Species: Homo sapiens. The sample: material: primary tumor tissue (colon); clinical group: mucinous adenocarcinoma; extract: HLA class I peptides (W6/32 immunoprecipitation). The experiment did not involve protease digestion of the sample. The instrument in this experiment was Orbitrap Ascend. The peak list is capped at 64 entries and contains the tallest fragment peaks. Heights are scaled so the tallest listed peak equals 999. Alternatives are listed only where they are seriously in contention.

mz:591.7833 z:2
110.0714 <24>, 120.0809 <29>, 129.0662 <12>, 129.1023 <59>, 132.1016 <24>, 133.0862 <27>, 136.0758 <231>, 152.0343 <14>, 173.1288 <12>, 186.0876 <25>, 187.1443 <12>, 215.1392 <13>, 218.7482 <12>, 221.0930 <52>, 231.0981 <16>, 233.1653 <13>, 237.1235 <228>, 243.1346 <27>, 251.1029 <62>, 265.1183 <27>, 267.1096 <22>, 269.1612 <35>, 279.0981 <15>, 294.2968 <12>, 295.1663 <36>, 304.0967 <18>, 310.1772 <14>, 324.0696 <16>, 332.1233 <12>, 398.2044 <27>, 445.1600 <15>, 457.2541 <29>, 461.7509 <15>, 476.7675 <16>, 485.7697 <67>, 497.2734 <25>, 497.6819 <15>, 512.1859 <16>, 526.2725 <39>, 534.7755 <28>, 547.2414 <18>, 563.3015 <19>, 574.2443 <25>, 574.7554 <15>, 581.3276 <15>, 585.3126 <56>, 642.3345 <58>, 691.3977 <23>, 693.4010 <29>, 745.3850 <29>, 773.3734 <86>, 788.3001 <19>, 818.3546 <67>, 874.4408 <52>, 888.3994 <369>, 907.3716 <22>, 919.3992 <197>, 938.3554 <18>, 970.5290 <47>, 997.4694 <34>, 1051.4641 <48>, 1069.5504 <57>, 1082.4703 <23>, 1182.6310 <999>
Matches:
* RQTAQGMDYL (confidence 99%)
Precursor mass error: +1.8 ppm
Matched intensity: 26%
Backbone bonds with an ion: 6 of 9
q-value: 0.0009
Residues whose order the peaks leave open: R1-A4
Fragment annotation: 132.10 [y1]; 136.08 [imm Y]; 295.17 [y2]; 304.10 [internal GMD]; 457.25 [b4]; 585.31 [b5]; 642.33 [b6]; 773.37 [b7]; 888.40 [b8]; 1051.46 [b9]